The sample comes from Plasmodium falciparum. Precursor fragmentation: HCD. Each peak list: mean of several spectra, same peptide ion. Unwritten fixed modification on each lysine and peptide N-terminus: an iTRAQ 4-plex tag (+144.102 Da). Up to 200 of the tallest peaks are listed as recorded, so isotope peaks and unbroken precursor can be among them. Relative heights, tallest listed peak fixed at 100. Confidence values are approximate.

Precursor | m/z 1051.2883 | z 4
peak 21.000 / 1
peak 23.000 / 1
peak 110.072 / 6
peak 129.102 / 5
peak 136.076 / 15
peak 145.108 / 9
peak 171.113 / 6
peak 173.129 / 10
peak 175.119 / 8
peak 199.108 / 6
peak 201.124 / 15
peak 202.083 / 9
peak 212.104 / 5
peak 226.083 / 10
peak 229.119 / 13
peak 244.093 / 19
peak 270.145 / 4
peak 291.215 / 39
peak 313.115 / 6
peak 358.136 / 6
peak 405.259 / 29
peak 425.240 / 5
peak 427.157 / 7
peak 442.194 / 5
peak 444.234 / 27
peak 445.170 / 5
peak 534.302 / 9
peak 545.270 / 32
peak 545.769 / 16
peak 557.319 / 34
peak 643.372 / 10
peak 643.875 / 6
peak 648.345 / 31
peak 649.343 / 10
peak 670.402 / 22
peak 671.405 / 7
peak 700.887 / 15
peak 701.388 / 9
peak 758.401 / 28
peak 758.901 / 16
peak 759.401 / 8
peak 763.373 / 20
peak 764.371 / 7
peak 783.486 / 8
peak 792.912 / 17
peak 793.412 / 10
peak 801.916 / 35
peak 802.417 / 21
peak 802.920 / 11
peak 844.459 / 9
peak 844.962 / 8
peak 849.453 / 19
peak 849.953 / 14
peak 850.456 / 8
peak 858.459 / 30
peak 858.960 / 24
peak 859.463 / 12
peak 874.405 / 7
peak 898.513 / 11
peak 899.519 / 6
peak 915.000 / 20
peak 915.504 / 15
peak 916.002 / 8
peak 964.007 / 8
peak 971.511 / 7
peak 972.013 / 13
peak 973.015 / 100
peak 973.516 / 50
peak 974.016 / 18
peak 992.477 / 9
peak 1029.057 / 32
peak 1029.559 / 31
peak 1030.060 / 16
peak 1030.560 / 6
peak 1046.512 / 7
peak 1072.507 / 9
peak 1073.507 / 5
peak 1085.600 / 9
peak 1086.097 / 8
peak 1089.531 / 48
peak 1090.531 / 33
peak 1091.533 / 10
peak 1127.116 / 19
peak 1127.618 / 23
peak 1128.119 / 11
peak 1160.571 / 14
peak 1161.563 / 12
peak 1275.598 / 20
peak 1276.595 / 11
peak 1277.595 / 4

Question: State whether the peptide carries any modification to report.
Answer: No, there is none to report.

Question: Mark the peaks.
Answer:
m/z 145.11: tag ion
m/z 171.11: internal-PT-CO
m/z 173.13: internal-SI-CO
m/z 199.11: internal-PT
m/z 201.12: internal-SI
m/z 202.08: internal-NS
m/z 226.08: internal-NE-H2O
m/z 229.12: internal-ID
m/z 244.09: internal-NE
m/z 270.15: internal-APT
m/z 291.22: y1
m/z 358.14: internal-NEN
m/z 405.26: y2
m/z 442.19: internal-PTQD
m/z 444.23: b3
m/z 445.17: internal-NENS
m/z 534.30: y3
m/z 545.27: y8²⁺
m/z 545.77: y8²⁺ isotope
m/z 557.32: b4
m/z 643.37: b9²⁺
m/z 643.88: b9²⁺ isotope
m/z 648.35: y4
m/z 649.34: y4 isotope
m/z 670.40: b5
m/z 671.41: b5 isotope
m/z 700.89: b10²⁺
m/z 701.39: b10²⁺ isotope
m/z 758.40: b11²⁺
m/z 758.90: b11²⁺ isotope
m/z 759.40: b11²⁺ 2nd isotope
m/z 763.37: y5
m/z 764.37: y5 isotope
m/z 783.49: b6
m/z 792.91: b12-H2O²⁺
m/z 793.41: b12-H2O²⁺ isotope
m/z 801.92: b12²⁺
m/z 802.42: b12²⁺ isotope
m/z 802.92: b12²⁺ 2nd isotope
m/z 849.45: b13-H2O²⁺
m/z 849.95: b13-H2O²⁺ isotope
m/z 850.46: b13-H2O²⁺ 2nd isotope
m/z 858.46: b13²⁺
m/z 858.96: b13²⁺ isotope
m/z 859.46: b13²⁺ 2nd isotope
m/z 874.41: y6-NH3
m/z 898.51: b7
m/z 899.52: b7 isotope
m/z 915.00: b14²⁺
m/z 915.50: b14²⁺ isotope
m/z 916.00: b14²⁺ 2nd isotope
m/z 964.01: b15-NH3²⁺
m/z 992.48: y7
m/z 1029.06: b16²⁺
m/z 1029.56: b16²⁺ isotope
m/z 1030.06: b16²⁺ 2nd isotope
m/z 1030.56: b16²⁺ 3rd isotope
m/z 1072.51: y8-NH3
m/z 1073.51: y8-NH3 isotope
m/z 1085.60: b17²⁺
m/z 1086.10: b17²⁺ isotope
m/z 1089.53: y8
m/z 1090.53: y8 isotope
m/z 1091.53: y8 2nd isotope
m/z 1127.12: b18-H2O²⁺
m/z 1127.62: b18-H2O²⁺ isotope
m/z 1128.12: b18-H2O²⁺ 2nd isotope
m/z 1160.57: y9
m/z 1161.56: y9 isotope
m/z 1275.60: y10
m/z 1276.60: y10 isotope
m/z 1277.60: y10 2nd isotope

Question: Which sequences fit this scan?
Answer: GNQIIIDKDDDSIIDLLTVNENSIDAPTQDNENK [very strong]